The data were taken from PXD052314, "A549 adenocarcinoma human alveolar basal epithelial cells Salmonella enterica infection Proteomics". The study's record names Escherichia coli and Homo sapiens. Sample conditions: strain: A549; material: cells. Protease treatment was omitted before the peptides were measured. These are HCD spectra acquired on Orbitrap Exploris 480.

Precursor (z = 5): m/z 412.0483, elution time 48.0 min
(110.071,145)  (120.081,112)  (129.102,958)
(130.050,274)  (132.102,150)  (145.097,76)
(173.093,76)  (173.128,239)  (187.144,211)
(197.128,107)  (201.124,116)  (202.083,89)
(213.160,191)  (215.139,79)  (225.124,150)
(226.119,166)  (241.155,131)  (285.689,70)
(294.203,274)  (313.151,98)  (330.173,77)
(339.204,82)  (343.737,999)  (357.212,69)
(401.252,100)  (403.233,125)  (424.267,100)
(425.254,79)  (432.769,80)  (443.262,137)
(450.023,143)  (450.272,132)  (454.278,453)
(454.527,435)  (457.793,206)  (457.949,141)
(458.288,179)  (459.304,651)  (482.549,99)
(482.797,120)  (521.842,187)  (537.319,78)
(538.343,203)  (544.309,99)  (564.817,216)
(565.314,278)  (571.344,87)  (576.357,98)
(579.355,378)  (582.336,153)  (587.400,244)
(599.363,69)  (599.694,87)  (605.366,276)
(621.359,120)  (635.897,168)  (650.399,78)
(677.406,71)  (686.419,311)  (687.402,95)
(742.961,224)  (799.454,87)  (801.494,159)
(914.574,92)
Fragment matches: 459.30 y4; 587.40 y5; 294.20 y5^2; 343.74 y6^2; 801.49 y7; 401.25 y7^2; 914.57 y8; 457.79 y8^2; 521.84 y9^2; 579.36 y10^2; 635.90 y11^2; 424.27 y11^3; 686.42 y12^2; 457.95 y12^3; 742.96 y13^2; 538.34 y14^3; 576.36 y15^3; 605.37 y16^3; 130.05 b1; 285.69 y5-NH3^2; 225.12 b2-H2O; 215.14 a2; 173.13 int(LS-CO); 201.12 int(LS); 202.08 int(SN); 357.21 int(LDK); 443.26 int(LSNK); 458.29 y12^3 13C
Top hit: (+42.01)-SLSNKLTLDKLDVKGKRV (secure)
PTMs: acetylation on the N-terminus | Formula: C90H162N26O28 | Calculated monoisotopic mass: 2055.2052 Da | Precursor error: -0.0 ppm | Bond coverage: 14 of 17 | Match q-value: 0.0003 | Protein match: Phosphoglycerate kinase 1 (PGK1, P00558) | Residues: 2-19 | Species: Homo sapiens | Measured neutral mass: 2055.205 Da